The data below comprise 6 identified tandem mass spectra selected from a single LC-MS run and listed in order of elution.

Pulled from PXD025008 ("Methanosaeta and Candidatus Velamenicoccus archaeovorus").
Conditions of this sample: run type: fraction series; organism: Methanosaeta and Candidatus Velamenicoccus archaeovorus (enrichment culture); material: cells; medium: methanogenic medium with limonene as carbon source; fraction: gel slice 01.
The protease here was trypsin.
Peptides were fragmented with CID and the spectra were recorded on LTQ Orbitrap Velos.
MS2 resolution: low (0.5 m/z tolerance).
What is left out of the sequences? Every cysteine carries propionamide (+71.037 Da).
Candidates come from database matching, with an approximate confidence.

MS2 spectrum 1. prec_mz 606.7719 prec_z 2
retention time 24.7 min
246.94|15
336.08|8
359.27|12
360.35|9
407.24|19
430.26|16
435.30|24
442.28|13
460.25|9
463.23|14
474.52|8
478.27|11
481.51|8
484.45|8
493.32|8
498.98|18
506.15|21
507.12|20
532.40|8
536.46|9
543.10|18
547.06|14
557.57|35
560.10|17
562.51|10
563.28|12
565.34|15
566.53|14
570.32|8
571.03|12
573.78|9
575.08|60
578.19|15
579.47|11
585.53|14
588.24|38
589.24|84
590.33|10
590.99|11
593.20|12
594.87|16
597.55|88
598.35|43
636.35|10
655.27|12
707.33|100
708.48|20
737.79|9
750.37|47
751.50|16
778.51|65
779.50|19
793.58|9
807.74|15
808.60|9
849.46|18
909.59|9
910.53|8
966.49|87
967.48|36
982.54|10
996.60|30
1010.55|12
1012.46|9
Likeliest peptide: VM[Oxidation]GMAPYGDAGK
Probability: 0.85
Lower-ranked matches: something else (0.15)
Intensity explained: 40%
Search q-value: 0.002
Order not shown by the fragments: P6-K12
Ions assigned:
  407.24 a4
  430.26 y5-NH3
  435.30 b4
  478.27 a5
  506.15 b5
  557.57 y11 2+
  597.55 p-H2O 2+
  707.33 y7
  708.48 y7 M+1
  778.51 y8
  779.50 y8 M+1
  909.59 y9
  966.49 y10
  967.48 y10 M+1

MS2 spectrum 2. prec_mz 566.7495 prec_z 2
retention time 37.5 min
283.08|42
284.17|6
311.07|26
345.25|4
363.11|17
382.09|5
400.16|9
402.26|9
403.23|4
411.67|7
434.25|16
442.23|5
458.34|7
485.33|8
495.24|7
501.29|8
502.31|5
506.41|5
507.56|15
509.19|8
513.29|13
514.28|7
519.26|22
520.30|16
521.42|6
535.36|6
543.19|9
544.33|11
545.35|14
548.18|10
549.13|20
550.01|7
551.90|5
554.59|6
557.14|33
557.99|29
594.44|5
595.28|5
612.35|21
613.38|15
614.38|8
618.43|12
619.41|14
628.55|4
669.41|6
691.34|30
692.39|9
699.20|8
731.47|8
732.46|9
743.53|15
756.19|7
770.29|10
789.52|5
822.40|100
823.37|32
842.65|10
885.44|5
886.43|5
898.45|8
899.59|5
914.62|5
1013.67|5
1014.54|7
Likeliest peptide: YFMEQAGMR
Probability: 0.99
Intensity explained: 40%
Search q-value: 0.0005
Order not shown by the fragments: E4-Q5, G7-R9
Ions assigned:
  283.08 a2
  311.07 b2
  345.25 y3-H2O
  363.11 y3
  411.67 y7 2+
  434.25 y4
  442.23 b3
  485.33 y8 2+
  543.19 a4
  691.34 y6
  692.39 y6 M+1
  699.20 b5
  770.29 b6
  822.40 y7
  823.37 y7 M+1

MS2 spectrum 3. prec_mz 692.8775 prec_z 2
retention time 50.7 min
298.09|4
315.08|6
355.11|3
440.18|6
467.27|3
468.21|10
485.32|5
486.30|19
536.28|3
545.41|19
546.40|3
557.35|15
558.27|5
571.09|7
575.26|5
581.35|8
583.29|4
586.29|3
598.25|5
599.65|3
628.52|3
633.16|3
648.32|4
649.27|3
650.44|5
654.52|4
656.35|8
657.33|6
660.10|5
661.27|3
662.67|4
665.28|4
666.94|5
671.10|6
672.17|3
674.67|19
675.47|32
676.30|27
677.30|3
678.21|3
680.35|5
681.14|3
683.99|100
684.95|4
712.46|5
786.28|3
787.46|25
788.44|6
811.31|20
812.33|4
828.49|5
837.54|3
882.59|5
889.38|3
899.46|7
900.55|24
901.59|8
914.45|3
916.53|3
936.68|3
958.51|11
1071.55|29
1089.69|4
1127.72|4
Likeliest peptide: QENIIMVAPLEK
Probability: 0.99
Intensity explained: 50%
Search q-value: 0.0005
Order not shown by the fragments: Q1-E2, N3-I4, P9-K12
Ions assigned:
  355.11 b3-NH3
  467.27 b4-H2O
  468.21 b4-NH3
  485.32 b4
  486.30 y4
  557.35 y5
  558.27 y5 M+1
  581.35 b5-NH3
  598.25 b5
  656.35 y6
  683.99 p-H2O 2+
  787.46 y7
  788.44 y7 M+1
  811.31 b7-NH3
  812.33 b7-NH3 M+1
  828.49 b7
  899.46 b8
  900.55 y8
  901.59 y8 M+1
  1127.72 y10

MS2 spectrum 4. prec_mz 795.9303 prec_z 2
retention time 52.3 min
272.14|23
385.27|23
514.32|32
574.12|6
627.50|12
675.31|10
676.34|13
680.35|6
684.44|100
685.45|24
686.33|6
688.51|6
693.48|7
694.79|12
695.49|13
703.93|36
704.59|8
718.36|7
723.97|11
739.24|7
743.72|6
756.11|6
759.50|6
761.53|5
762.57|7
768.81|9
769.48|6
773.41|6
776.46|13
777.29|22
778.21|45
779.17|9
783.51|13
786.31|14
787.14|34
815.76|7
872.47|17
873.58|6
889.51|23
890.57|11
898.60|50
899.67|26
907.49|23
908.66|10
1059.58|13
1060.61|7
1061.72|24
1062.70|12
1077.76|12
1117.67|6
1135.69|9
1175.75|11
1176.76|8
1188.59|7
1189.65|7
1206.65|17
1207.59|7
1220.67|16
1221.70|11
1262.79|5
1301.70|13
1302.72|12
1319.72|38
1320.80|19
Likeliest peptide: LASGSNYTIGLEIPR
Probability: 0.99
Intensity explained: 67%
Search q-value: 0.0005
Order not shown by the fragments: L1-A2, T8-I9, I13-R15
Ions assigned:
  272.14 y2 or b3
  385.27 y3
  514.32 y4
  627.50 y5
  675.31 b7-H2O
  676.34 b7-NH3
  684.44 y6
  685.45 y6 M+1
  693.48 b7
  703.93 y13 2+
  776.46 b8-H2O
  777.29 b8-NH3
  787.14 p-H2O 2+
  889.51 b9-H2O
  890.57 b9-H2O M+1
  898.60 y8
  899.67 y8 M+1
  907.49 b9
  908.66 b9 M+1
  1059.58 b11-H2O
  1061.72 y9
  1062.70 y9 M+1
  1175.75 y10
  1176.76 y10 M+1
  1188.59 b12-H2O
  1206.65 b12
  1207.59 b12 M+1
  1262.79 y11
  1301.70 b13-H2O or y12-H2O
  1319.72 y12
  1320.80 y12 M+1

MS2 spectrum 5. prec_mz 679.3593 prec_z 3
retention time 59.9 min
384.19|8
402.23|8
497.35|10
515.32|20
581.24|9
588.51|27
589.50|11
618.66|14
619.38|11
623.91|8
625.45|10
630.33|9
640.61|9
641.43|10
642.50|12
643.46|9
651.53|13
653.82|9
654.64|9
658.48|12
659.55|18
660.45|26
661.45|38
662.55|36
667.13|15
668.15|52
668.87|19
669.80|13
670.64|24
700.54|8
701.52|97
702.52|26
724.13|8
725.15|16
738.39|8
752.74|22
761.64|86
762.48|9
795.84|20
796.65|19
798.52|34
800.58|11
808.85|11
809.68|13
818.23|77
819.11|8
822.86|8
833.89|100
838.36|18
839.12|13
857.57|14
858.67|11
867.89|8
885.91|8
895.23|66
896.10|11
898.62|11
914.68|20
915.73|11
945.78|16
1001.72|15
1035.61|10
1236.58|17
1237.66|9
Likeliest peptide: GASSVLYGDNASGGVINIITK
Probability: 0.99
Intensity explained: 54%
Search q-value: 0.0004
Order not shown by the fragments: G1-S4, Y7-G8, D9-A11, N17-I19, T20-K21
Ions assigned:
  384.19 b5-H2O
  402.23 b5
  497.35 b6-H2O
  515.32 b6
  588.51 y5
  589.50 y5 M+1
  651.53 y13 2+
  659.55 b15-H2O 2+
  660.45 b7-H2O
  668.15 b15 2+
  701.52 y6
  702.52 y6 M+1
  725.15 b16 2+
  761.64 y15 2+
  800.58 y7
  818.23 y16 2+
  857.57 y8
  867.89 y17 2+
  885.91 b19-H2O 2+
  895.23 b19 2+
  914.68 y9
  915.73 y9 M+1
  945.78 b20 2+ or y19-H2O 2+
  1001.72 y10
  1035.61 b11
  1236.58 b14
  1237.66 b14 M+1

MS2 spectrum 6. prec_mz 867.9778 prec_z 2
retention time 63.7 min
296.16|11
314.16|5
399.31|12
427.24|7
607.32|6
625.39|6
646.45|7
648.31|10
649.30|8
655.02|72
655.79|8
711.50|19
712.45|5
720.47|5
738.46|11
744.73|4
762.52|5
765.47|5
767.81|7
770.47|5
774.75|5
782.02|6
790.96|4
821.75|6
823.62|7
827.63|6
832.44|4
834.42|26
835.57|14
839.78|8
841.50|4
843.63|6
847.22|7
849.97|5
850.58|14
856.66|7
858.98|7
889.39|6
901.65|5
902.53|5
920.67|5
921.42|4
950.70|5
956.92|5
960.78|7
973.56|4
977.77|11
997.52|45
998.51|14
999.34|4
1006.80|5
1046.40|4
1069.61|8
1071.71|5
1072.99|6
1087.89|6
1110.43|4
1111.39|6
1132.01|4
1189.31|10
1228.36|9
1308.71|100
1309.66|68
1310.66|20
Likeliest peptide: ISIIPTLYGENM[Oxidation]VIR
Probability: 0.99
Intensity explained: 62%
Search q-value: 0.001
Order not shown by the fragments: I1-I3, P5-T6, G9-E10, N11-R15
Ions assigned:
  296.16 b3-H2O
  314.16 b3
  399.31 a4
  427.24 b4
  607.32 b6-H2O
  625.39 b6
  648.31 y5
  655.02 y11 2+
  711.50 y12 2+
  720.47 b7-H2O
  738.46 b7
  834.42 y7
  835.57 y7 M+1
  858.98 p-H2O 2+
  901.65 b8
  997.52 y8
  998.51 y8 M+1
  1069.61 b10-H2O
  1308.71 y11
  1309.66 y11 M+1